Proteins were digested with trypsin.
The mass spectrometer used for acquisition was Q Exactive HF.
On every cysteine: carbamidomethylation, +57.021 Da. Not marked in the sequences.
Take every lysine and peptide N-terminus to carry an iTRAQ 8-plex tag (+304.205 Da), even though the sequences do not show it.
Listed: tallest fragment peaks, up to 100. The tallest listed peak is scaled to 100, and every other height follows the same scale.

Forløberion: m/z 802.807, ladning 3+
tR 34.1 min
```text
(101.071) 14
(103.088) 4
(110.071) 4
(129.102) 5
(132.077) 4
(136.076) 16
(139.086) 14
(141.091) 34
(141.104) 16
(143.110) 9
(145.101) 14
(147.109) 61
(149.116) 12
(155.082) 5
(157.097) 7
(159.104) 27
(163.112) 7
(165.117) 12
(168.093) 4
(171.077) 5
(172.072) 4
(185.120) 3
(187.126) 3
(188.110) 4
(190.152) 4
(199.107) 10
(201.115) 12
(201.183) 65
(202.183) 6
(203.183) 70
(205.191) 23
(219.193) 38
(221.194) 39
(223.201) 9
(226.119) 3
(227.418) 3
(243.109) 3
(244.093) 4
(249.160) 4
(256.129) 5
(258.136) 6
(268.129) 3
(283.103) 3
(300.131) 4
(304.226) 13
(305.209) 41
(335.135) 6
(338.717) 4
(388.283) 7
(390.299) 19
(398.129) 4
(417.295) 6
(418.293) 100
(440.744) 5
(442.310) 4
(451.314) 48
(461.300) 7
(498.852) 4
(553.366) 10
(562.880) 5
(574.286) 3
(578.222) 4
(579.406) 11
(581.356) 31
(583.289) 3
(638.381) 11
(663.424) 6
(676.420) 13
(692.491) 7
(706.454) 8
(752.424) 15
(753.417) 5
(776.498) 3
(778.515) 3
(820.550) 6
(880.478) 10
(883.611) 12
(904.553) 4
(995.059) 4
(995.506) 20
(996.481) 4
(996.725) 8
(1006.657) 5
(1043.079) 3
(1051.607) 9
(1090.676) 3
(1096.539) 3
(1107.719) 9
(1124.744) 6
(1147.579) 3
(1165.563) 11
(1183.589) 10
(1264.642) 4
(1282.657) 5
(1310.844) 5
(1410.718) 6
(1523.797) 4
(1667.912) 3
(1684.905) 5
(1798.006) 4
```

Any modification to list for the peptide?
No, none.

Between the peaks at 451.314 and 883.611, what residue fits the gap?
Here the gap is 432.297, a match for lysine (K) with an iTRAQ 8-plex tag with its residue mass of 432.300.

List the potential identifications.
- IYGNQDTSVQLKK - very strong

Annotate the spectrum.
{"y1": 451.314, "y2": 883.611, "y2^2": 442.310, "y3^2": 498.852, "y4": 1124.744, "y4^2": 562.880, "y6": 1310.844, "y7^2": 706.454, "y12^2": 995.059, "b1": 418.293, "b2": 581.356, "b3": 638.381, "b4": 752.424, "b5": 880.478, "b6": 995.506, "b7": 1096.539, "b8": 1183.589, "b9": 1282.657, "b10": 1410.718, "b11": 1523.797, "y4-NH3": 1107.719, "b8-H2O": 1165.563, "b9-H2O": 1264.642, "a1": 390.299, "a2": 553.366, "internal GNQ": 300.131, "internal YGN": 335.135, "imm. Q": 101.071, "imm. Y": 136.076, "cleaved tag": 305.209}

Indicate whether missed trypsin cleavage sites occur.
1; cleavage was missed after K12.